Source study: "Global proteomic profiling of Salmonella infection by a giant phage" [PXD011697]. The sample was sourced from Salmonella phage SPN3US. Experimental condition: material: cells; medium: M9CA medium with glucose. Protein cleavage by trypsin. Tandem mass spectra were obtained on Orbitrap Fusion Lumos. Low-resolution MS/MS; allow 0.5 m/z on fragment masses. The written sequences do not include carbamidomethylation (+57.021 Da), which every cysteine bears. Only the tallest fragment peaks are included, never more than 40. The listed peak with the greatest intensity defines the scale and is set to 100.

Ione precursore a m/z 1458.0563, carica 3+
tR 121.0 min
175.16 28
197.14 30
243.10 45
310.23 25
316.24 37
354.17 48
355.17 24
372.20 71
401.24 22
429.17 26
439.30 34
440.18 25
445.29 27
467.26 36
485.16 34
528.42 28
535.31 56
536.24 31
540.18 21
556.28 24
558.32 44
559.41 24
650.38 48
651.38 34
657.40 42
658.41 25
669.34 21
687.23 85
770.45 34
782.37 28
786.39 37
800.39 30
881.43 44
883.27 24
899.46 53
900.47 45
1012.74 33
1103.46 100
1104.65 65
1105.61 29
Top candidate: ELELSDIVIEPVLPNEFDASGDVTAFM[Oxidation]AHLPQLDDAFAAR (prob. 0.90)
Mods: oxidation on M27 | Chemical formula: C195H299N47O65S | Calculated monoisotopic mass: 4371.1257 Da | Mass error: +4.9 ppm | Intensity explained: 57% | Precursor neutral mass: 4371.147 Da | Stretches of unproven order: E1-L2, S5-D6, I9-F26, M27-L30, P31-D34, A36-A39
Matched peaks:
175.16 28 = y1+
197.14 30 = none
243.10 45 = b2+
310.23 25 = none
316.24 37 = none
354.17 48 = b3-H2O+
355.17 24 = none
372.20 71 = b3+
401.24 22 = none
429.17 26 = none
439.30 34 = none
440.18 25 = none
445.29 27 = none
467.26 36 = b4-H2O+
485.16 34 = b4+
528.42 28 = none
535.31 56 = y5+
536.24 31 = none
540.18 21 = none
556.28 24 = none
558.32 44 = none
559.41 24 = none
650.38 48 = y6+
651.38 34 = none
657.40 42 = none
658.41 25 = none
669.34 21 = b6-H2O+ or b12++
687.23 85 = b6+
770.45 34 = none
782.37 28 = b7-H2O+
786.39 37 = y14++
800.39 30 = b7+
881.43 44 = b8-H2O+
883.27 24 = none
899.46 53 = b8+
900.47 45 = none
1012.74 33 = y28+++ or b9+
1103.46 100 = y10+
1104.65 65 = y10+ iso1
1105.61 29 = none